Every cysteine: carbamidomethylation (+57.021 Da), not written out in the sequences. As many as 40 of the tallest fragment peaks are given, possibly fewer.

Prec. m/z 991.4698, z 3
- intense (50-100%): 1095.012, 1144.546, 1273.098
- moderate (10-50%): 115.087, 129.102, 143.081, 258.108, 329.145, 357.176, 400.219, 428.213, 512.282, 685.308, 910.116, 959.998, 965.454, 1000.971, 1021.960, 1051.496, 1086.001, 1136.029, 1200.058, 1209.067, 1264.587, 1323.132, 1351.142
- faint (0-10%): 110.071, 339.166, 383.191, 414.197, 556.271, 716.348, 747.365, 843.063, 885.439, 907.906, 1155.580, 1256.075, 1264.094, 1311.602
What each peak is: 512.282: y4, 1155.580: y10, 885.439: y15++, 965.454: y16++ +C, 1000.971: y17++ +A, 1051.496: y18++ +T, 1095.012: y19++ +S, 1144.546: y20++ +V, 1209.067: y21++ +E, 1273.098: y22++ +Q, 1351.142: y24++ +GV, 143.081: b2 +AA, 329.145: b4 +EG, 428.213: b5 +V, 556.271: b6 +Q, 685.308: b7 +E, 129.102: y1-H2O, 1086.001: y19-H2O++, 1136.029: y20-NH3++, 1200.058: y21-H2O++, 1264.094: y22-H2O++, 1264.587: y22-NH3++, 115.087: a2, 400.219: a5, 258.108: internal-QE, 339.166: internal-VQE-H2O, 357.176: internal-VQE, 414.197: internal-EGVQ, 110.071: Imm-H
Match: AAEGVQEVSTACTWNGRPCSLSVHIDK
Conf.: 99%
Lower-ranked matches: -
PTMs: only the fixed ones
Chemical formula: C124H198N38O43S2
Calculated monoisotopic mass: 2971.3916 Da
Precursor error: -1.4 ppm
Intensity explained: 87%
Cleavages seen: 13 of 26
Protein match: Alpha-1-syntrophin (SNTA1, Q13424)
Location: 403-429
Organism: Homo sapiens
Residues whose order the peaks leave open: T13-R17, P18-V23, H24-K27

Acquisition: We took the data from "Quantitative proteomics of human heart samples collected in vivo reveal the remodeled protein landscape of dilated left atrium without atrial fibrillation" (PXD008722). Source species: Homo sapiens. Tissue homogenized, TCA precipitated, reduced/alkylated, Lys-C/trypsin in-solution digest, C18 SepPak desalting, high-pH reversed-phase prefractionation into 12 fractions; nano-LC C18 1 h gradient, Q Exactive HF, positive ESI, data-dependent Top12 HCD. Conditions of this sample: material: right atrium biopsy; clinical group: mitral valve regurgitation; fraction: 3. For digestion, trypsin was used. Fragmentation technique: HCD.